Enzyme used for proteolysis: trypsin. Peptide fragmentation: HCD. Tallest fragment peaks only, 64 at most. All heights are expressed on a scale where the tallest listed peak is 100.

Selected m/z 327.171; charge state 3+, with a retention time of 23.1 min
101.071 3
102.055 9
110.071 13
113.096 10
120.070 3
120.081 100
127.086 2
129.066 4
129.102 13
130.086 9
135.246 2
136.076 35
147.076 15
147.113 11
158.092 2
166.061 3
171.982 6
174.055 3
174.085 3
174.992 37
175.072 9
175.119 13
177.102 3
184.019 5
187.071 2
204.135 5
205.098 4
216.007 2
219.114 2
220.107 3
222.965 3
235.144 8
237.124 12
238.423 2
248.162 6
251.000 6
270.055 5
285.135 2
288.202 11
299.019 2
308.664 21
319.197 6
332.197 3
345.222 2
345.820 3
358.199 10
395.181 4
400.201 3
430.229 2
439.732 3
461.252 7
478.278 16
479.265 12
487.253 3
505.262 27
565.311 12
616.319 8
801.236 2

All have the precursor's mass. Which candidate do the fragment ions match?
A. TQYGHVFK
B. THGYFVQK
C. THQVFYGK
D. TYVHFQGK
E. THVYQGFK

Chosen: D (TYVHFQGK). Ion types: b and y; matched: 2 for A, 2 for B, 3 for C, 8 for D and 3 for E.

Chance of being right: 0.99
Identified fragments:
immonium Q: 101.07
immonium H: 110.07
immonium F: 120.08
y1-H2O+: 129.10
y1-NH3+: 130.09
immonium Y: 136.08
y1+: 147.11
y2+: 204.14
a2+: 237.12
internal-HF: 285.14
y5++: 308.66
y3+: 332.20
y6++: 358.20
internal-YVH: 400.20
y7++: 439.73
y4-H2O+: 461.25
y4+: 479.27
y5+: 616.32